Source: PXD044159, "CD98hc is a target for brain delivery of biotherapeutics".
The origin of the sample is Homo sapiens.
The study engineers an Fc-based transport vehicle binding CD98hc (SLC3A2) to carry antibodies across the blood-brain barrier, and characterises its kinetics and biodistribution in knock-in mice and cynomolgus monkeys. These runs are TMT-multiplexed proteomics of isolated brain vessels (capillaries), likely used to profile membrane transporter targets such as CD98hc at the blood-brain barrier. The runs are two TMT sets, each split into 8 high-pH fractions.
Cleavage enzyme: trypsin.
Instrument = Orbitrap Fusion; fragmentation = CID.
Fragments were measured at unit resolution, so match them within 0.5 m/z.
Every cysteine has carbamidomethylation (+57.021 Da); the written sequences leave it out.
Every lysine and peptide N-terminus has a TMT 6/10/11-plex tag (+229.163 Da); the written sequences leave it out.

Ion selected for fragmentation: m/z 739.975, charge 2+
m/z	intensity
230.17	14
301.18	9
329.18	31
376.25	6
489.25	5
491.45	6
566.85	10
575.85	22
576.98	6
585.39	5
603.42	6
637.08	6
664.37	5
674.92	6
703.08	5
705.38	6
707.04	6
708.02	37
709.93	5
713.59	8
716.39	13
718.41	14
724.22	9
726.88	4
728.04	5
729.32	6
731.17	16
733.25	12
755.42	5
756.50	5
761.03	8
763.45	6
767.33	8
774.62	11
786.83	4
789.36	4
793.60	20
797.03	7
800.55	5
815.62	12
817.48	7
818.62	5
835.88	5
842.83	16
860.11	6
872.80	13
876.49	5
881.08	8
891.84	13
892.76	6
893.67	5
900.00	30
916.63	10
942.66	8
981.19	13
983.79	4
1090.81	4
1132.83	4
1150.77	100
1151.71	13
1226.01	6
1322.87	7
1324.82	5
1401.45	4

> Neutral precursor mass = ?
By the relation M = (m/z − 1.00728) × 2, M is 1477.935 Da.

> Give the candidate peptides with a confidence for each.
VPHTVLNLK
Chance of being right: 99%

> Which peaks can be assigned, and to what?
1150.77  y8
329.18  b1
575.85  y8++
731.17  p-H2O++
1151.71  y8 isotope
716.39  y4
815.62  y5
916.63  y6
566.85  y8-H2O++
301.18  a1
376.25  y1
763.45  b5
603.42  y3
489.25  y2
876.49  b6
585.39  y3-H2O
664.37  b4
1132.83  y8-H2O